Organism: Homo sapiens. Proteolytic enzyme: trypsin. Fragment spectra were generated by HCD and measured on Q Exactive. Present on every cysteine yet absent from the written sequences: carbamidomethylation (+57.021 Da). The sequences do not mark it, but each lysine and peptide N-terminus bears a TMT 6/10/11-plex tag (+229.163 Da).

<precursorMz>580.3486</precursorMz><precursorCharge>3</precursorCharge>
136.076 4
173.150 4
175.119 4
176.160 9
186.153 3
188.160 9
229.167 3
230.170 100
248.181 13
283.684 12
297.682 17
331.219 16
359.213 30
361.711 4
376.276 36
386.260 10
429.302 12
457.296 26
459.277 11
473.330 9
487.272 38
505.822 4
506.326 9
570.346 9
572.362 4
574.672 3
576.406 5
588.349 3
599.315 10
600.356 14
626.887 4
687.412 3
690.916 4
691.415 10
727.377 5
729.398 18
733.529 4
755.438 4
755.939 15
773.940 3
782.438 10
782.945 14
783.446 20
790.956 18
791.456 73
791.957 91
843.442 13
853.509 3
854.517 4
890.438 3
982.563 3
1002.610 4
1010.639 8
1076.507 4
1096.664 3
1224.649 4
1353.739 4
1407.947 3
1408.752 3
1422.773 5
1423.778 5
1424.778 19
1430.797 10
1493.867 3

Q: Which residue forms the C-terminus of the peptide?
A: Lysine, i.e. K.

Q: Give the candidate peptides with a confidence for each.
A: EQIENYKK (0.99)

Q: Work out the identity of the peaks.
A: immonium Y (136.076) | cleaved tag (230.170) | a1 (331.219) | b1 (359.213) | y1 (376.276) | a2 (459.277) | b2 (487.272) | y4++ (505.822) | y5++ (570.346) | a3 (572.362) | precursor-NH3+++ (574.672) | b3 (600.356) | y6++ (626.887) | y7++ (690.916) | b4 (729.398) | y2 (733.529) | b5 (843.442) | y4 (1010.639)

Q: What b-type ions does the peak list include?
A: b1, b2, b3, b4 and b5.

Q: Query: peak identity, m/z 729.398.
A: For m/z 729.398, the assignment is b4: the first 4 residues (EQIE), charge 1+.

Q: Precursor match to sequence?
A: m/z (calc) = 580.3484; error = +0.3 ppm.

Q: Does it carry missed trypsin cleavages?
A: 1 missed, following K7.